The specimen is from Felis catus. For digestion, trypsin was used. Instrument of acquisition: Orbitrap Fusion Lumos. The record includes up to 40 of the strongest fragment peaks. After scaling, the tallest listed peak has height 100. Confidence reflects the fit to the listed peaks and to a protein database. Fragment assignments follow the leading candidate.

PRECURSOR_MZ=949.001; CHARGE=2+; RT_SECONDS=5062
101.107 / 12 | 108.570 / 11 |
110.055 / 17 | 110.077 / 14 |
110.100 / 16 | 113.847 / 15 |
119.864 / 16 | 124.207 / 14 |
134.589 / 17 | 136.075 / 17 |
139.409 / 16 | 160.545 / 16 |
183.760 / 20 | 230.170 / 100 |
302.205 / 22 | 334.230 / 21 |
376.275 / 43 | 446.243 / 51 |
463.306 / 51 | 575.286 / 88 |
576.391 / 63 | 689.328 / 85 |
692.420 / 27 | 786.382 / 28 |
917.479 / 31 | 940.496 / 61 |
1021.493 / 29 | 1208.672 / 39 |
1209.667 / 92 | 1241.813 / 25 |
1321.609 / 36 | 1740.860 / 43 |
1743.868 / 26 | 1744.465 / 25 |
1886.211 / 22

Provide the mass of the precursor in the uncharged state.
Computed: 1895.987 Da. Method: (m/z − 1.00728) × 2.

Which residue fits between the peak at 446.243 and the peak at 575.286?
Observed 129.043, residue mass 129.043, matched to glutamate (E).

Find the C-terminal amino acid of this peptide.
The residue is lysine (K).

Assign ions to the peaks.
376.275 y1 +K(+229.16) | 463.306 y2 +S | 576.391 y3 +L | 1208.672 y9 | 446.243 b2 +(+229.16)-SE | 575.286 b3 +E | 689.328 b4 +N | 786.382 b5 +P | 1321.609 b10 | 136.075 imm. Y | 230.170 cleaved tag

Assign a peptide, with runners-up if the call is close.
(+229.16)-SEENPYASVDLSK(+229.16)
Match confidence: 0.99

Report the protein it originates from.
Angiotensin-converting enzyme 2 (ACE2, Q56H28), residues 776 to 788.